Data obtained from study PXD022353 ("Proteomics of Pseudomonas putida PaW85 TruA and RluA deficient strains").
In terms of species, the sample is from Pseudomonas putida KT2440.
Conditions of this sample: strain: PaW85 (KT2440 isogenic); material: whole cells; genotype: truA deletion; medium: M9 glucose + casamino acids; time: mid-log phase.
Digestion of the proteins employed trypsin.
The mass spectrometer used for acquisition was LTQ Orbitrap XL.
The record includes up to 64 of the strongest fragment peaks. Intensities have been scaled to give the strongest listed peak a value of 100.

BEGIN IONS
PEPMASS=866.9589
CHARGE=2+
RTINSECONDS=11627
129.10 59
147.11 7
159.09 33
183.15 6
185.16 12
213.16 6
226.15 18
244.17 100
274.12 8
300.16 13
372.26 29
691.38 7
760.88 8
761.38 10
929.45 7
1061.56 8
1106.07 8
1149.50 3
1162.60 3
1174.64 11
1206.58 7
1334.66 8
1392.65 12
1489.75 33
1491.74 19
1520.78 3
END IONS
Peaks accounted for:
147.11,y1
372.26,y3
691.38,y6
1061.56,y9
1174.64,y10
1334.66,y11
760.88,y12(2+)
213.16,b2
929.45,b7
129.10,y1-H2O
185.16,a2
159.09,immonium W
761.38,y12(2+) M+1
Candidates, best first:
1. IVWC(+57.02)LEQLGFDPKK [0.75]
2. IVWC(+57.02)LEQLGFDKPK [0.20]
These differ by one swap of neighbours.